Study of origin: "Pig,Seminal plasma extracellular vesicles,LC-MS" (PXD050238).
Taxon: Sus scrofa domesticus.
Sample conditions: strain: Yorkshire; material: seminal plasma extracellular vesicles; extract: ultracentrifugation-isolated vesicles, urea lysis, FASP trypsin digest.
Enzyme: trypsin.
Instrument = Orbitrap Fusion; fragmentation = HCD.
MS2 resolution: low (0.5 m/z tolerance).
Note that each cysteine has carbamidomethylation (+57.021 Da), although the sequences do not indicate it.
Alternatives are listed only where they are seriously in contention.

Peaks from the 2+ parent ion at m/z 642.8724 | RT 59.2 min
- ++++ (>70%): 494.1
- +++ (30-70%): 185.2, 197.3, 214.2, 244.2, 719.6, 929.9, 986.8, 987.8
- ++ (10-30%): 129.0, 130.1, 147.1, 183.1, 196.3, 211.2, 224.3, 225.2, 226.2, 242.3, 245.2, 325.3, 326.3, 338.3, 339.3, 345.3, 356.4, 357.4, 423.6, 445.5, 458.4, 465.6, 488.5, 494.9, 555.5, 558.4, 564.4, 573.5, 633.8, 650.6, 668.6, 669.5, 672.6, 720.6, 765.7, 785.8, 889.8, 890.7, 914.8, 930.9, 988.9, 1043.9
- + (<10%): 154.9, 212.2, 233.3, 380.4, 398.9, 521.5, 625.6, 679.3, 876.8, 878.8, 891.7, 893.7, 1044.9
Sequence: QLNPINFTLPK 99%
Mods: none; Elemental formula: C60H97N15O16; Theoretical neutral mass: 1283.7238 Da; Precursor mass error: +5.0 ppm; Intensity explained: 30%; Backbone bonds with an ion: 7 of 10; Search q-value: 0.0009; Order taken from the database: Q1-L2, P4-I5, N6-F7
Peaks accounted for:
147.1  y1
214.2  a2
224.3  b2-H2O
226.2  y2-H2O
242.3  b2
244.2  y2
338.3  b3-H2O
339.3  b3-NH3 or y3-H2O
356.4  b3
357.4  y3
458.4  y4
465.6  y8 2+
719.6  y6
720.6  y6 M+1
929.9  y8
930.9  y8 M+1